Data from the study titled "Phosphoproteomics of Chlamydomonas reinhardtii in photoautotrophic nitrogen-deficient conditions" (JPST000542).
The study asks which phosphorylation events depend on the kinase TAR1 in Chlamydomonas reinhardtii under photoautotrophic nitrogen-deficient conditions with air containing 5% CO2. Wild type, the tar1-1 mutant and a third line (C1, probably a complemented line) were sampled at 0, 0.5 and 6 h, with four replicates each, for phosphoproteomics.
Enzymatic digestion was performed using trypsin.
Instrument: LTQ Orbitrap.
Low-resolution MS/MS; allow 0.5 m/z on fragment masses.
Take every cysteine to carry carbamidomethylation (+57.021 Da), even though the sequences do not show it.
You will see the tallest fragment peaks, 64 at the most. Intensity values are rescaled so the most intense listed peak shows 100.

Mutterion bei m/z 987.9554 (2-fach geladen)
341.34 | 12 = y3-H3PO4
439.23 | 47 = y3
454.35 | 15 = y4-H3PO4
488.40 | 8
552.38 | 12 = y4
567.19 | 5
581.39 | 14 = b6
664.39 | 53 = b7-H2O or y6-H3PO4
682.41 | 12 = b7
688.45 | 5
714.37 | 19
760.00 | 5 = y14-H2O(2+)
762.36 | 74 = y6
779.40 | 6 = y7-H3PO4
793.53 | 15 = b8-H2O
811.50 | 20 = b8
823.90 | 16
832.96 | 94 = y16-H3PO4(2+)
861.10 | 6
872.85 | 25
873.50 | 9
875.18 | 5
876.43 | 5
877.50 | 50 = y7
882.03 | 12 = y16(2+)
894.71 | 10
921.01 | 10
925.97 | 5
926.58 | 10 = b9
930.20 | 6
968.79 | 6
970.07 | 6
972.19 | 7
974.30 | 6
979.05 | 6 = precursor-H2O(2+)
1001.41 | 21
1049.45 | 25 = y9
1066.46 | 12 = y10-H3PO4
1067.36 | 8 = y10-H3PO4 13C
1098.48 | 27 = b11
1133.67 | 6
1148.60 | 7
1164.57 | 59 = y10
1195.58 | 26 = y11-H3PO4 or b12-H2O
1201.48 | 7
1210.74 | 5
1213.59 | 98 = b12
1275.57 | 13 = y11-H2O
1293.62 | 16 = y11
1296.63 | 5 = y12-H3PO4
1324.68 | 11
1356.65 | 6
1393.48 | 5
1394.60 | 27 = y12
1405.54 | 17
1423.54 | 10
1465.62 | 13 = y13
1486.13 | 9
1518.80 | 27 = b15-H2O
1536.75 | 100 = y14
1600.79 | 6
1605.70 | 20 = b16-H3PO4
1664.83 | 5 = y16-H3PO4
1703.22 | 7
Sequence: VLPEAATEDGDDPLLS[+79.9663]PR
Chance of being right: 0.99
Mods: phosphorylation on S16; Mass error: -1.0 ppm; Explained intensity: 77%; Observed mass: 1973.896 Da